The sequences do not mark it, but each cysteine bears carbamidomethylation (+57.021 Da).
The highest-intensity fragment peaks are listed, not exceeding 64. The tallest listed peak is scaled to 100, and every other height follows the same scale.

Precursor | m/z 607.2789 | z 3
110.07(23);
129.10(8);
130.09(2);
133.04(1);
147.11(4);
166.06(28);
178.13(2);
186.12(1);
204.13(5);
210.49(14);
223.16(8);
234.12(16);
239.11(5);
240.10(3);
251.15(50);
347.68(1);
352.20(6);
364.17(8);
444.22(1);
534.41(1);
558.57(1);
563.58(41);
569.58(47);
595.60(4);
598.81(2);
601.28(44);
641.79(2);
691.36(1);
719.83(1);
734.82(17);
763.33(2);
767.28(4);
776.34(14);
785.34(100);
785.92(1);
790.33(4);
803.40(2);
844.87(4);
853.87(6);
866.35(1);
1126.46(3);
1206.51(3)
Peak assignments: 147.11 y_1 | 204.13 y_2 | 364.17 y_3 | 240.10 y_4++ | 767.28 y_6 | 866.35 y_7 | 1126.46 y_9 | 641.79 y_10++ | 734.82 y_12++ | 785.34 y_13++ | 853.87 y_14++ | 569.58 y_14+++ | 251.15 b_2 | 352.20 b_3 | 347.68 b_6++ | 129.10 y_1-H2O | 130.09 y_1-NH3 | 186.12 y_2-H2O | 776.34 y_13-H2O++ | 844.87 y_14-H2O++ | 719.83 b_12-H2O++ | 223.16 a_2 | 601.28 precursor-H2O+++ | 239.11 HT internal | 444.22 TGER internal | 110.07 imm. H | 133.04 imm. C(cam)
Suggested sequence: IHTGERPYVCQDCGK
Confidence: tentative

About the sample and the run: Species of origin: Homo sapiens. Recorded for this sample: strain: U2OS; material: cells; method: Q Exactive HF; fraction: F2. The sample was digested using trypsin. Precursor fragmentation: HCD.